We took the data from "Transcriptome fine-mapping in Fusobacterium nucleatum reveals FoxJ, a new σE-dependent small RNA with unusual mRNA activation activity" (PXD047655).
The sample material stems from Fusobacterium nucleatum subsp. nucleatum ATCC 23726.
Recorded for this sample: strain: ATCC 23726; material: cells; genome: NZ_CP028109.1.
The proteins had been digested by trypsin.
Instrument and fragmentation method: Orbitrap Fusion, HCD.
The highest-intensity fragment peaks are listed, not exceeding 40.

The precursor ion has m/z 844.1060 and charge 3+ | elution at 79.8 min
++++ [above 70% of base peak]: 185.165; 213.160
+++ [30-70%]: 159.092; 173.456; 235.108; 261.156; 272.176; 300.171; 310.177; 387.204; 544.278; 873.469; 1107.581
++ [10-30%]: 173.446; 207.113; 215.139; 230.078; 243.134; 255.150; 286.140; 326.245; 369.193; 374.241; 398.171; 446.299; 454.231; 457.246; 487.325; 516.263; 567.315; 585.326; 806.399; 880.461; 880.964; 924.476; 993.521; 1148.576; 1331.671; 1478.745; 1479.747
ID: VILENDSPAIFSHPHPSSDILNK (90%)
Modifications: none
Formula: C113H176N30O36
Monoisotopic mass: 2529.2864 Da
Precursor mass error: +3.9 ppm
Bond coverage: 10 of 22
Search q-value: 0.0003
Source protein: ABC transporter, substrate-binding protein, family 5 (oppA2, D5RBS0)
Measured neutral mass: 2529.296 Da
Order not fixed by the main ion series: V1-I2, E4-S7, P8-I10, S12-H13, P14-H15, P16-D19, N22-K23
Interpreted peaks: a2 at 185.165 | b2 at 213.160 | y10 at 1107.581 | y8 at 873.469 | y2 at 261.156 | y16^2+ 13C at 880.964 | y3 at 374.241 | y13 13C at 1479.747 | y13 at 1478.745 | y16^2+ at 880.461 | y4 at 487.325 | y12 at 1331.671 | b3 at 326.245 | y5-NH3 at 585.326